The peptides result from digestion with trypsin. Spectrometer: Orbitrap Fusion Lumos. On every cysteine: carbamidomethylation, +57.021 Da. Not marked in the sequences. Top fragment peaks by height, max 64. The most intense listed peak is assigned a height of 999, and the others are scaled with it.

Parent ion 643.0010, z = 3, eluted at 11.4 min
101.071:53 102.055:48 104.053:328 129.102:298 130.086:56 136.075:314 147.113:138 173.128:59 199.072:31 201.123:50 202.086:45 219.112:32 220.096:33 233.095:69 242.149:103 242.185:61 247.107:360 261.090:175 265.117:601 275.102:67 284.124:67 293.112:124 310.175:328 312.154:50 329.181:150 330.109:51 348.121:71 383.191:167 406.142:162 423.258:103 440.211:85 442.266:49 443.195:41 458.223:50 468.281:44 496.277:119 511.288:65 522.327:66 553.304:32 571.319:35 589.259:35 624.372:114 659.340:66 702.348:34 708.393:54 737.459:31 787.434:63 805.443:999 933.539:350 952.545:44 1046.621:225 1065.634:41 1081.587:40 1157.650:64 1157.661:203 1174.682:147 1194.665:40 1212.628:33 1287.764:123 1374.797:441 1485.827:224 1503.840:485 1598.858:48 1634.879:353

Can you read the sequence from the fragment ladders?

Converting the precursor at m/z 643.0010 (3+) to neutral mass gives 1925.981 Da.

y series, C-terminal end first, starting from the mass of water plus a proton (19.018):
y1 147.113: +128.095 = K
y2 310.175: +163.062 = Y
y3 423.258: +113.083 = L/I
y4 522.327: +99.069 = V
y 708.393: +186.066 = possibly W, or A + D, or E + G (order not shown)
y 805.443: +97.050 = P
y 933.539: +128.096 = K
y 1046.621: +113.082 = L/I
y 1174.682: +128.061 = Q
y 1287.764: +113.082 = L/I
y 1374.797: +87.033 = S
y 1503.840: +129.043 = E
y 1634.879: +131.039 = M
Intact peptide (MH+) less the final y ion: 292.11 = possibly E + Y (order not shown)

The steps fix <gap 292.11>MESLQLKP<gap 186.066>VLYK, where a mass stands for residues that they leave open. L is written for L/I.

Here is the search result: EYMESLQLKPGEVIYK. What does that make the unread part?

Gap 292.11 -> EY (292.106)
Gap 186.066 -> GE (186.064)
Calculated mass 1925.981 Da; observed 1925.981 Da.

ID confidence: 99%
Assigned peaks:
* 147.113 = y1
* 310.175 = y2
* 423.258 = y3
* 522.327 = y4
* 708.393 = y6
* 805.443 = y7
* 933.539 = y8
* 1046.621 = y9
* 1174.682 = y10
* 1287.764 = y11
* 1374.797 = y12
* 1503.840 = y13
* 1634.879 = y14
* 293.112 = b2
* 129.102 = y1-H2O
* 130.086 = y1-NH3
* 787.434 = y7-H2O
* 1157.661 = y10-NH3
* 1485.827 = y13-H2O
* 275.102 = b2-H2O
* 406.142 = b3-H2O
* 102.055 = a1
* 265.117 = a2
* 173.128 = internal-SL-CO
* 201.123 = internal-SL
* 233.095 = internal-ME-CO
* 242.149 = internal-LQ
* 242.185 = internal-LK
* 261.090 = internal-ME
* 284.124 = internal-PGE
* 329.181 = internal-SLQ
* 330.109 = internal-MES-H2O
* 348.121 = internal-MES
* 383.191 = internal-PGEV
* 442.266 = internal-SLQL
* 458.223 = internal-ESLQ
* 496.277 = internal-PGEVI
* 659.340 = internal-PGEVIY
* 101.071 = imm(Q)
* 104.053 = imm(M)
* 136.075 = imm(Y)